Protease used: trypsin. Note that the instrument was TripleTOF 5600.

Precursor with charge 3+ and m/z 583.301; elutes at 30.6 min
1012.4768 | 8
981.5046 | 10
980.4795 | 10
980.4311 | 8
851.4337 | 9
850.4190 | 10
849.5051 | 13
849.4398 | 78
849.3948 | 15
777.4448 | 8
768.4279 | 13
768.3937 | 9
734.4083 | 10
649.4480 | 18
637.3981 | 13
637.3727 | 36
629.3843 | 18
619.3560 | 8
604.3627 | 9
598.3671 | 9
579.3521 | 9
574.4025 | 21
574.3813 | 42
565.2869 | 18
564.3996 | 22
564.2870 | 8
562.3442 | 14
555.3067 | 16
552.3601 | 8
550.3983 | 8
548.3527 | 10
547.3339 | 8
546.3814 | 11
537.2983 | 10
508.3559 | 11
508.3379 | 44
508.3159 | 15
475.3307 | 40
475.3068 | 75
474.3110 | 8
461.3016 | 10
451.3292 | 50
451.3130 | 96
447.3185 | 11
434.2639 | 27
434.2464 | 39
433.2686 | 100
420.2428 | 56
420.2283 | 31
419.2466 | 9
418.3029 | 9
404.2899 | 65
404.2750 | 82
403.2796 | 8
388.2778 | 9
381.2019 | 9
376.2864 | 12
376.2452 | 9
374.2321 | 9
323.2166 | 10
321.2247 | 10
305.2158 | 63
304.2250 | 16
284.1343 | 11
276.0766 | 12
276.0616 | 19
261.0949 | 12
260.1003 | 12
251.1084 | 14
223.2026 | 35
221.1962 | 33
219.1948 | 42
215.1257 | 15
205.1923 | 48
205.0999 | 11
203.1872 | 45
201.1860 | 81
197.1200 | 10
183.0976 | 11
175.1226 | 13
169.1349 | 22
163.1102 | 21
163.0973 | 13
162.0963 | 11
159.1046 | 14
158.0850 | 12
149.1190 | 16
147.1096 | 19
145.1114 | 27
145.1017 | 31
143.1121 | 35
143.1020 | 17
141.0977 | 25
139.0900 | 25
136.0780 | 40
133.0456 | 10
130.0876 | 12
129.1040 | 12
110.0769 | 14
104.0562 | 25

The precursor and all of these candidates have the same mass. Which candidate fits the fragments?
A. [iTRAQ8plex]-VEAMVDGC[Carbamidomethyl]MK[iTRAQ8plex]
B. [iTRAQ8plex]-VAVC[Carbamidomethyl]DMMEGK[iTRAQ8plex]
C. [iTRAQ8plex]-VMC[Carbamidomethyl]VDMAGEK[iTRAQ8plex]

The answer is B. Matched b and y ions by option: 3 for A, 9 for B and 4 for C.

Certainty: firm, 99%
Assignments: 451.3130 (y1), 508.3379 (y2), 637.3727 (y3), 768.4279 (y4), 404.2750 (b1), 475.3068 (b2), 574.3813 (b3), 734.4083 (b4), 849.4398 (b5), 980.4795 (b6), 619.3560 (y3-H2O), 376.2864 (a1), 447.3185 (a2), 546.3814 (a3)